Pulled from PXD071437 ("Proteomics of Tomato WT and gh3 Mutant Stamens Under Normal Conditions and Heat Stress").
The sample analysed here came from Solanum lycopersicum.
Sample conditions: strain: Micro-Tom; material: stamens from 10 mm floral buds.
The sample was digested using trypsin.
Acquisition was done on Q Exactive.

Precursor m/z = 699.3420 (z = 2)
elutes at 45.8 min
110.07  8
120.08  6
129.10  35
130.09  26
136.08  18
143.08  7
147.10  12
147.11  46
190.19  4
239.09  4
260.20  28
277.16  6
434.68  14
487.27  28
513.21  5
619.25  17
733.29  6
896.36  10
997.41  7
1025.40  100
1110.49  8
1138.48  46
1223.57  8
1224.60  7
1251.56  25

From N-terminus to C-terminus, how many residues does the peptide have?
12 residues.

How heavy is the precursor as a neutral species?
A neutral mass of 1396.669 Da follows from (m/z − 1.00728) × 2.

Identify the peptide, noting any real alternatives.
1. SMREDGGYEIIK	99%

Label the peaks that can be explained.
ion	m/z
y1	147.11
y2	260.20
b5	619.25
b7	733.29
b8	896.36
b9	1025.40
b9++	513.21
b10	1138.48
b11	1251.56
y1-H2O	129.10
y1-NH3	130.09
a9	997.41
a10	1110.49
a11	1223.57
immonium Y	136.08

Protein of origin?
Glutamine synthetase (LOC101261030, A0A3Q7GIP0), residues 256 to 267.

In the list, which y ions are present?
y1 and y2.

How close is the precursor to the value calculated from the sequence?
Error +2.7 ppm vs. calculated m/z 699.3401.

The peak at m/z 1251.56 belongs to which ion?
That's b11 at m/z 1251.56, in other words the first 11 residues (SMREDGGYEII), charge 1+.